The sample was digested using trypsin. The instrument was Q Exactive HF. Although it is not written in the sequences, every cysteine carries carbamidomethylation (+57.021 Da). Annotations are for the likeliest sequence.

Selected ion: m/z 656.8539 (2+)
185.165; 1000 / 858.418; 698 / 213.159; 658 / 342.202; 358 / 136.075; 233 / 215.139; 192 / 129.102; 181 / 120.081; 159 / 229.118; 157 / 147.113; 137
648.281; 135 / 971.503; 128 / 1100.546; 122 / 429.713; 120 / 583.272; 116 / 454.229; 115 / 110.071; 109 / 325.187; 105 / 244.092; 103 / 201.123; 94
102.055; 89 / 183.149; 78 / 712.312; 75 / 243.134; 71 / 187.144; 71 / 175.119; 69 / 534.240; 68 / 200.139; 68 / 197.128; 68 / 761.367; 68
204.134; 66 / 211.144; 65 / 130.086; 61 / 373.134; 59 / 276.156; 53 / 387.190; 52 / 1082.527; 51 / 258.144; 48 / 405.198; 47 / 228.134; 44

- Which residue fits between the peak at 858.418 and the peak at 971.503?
  The spacing comes out at 113.085. That corresponds to leucine or isoleucine (L/I), residue mass 113.084.

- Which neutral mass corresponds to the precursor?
  The value is 1311.693 Da, the product of (m/z − 1.00728) and 2.

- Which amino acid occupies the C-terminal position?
  Lysine, K.

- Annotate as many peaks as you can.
  185.165 a2, 858.418 y7, 213.159 b2, 342.202 b3, 215.139 internal EL-CO, 129.102 y1-H2O, 229.118 internal VE, 147.113 y1, 648.281 y5, 971.503 y8, 1100.546 y9, 429.713 y7^2+, 583.272 internal PLNEE, 454.229 internal PLNE, 325.187 internal PLN, 244.092 internal NE, 201.123 internal VE-CO, 102.055 immonium E, 183.149 internal LP-CO, 712.312 internal PLNEEE, 243.134 internal EL, 534.240 y4, 200.139 internal LN-CO, 761.367 y6, 211.144 internal LP, 130.086 y1-NH3, 373.134 internal NEE, 276.156 y2, 387.190 y3-H2O, 1082.527 y9-H2O, 258.144 y2-H2O, 405.198 y3, 228.134 internal LN

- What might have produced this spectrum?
  IVELPLNEEEK
Reliability: almost certain
Next best: none close

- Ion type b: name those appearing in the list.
  b2 and b3.

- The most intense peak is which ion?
  Peak at m/z 185.165, assigned a2: the first 2 residues (IV), charge 1+, minus CO.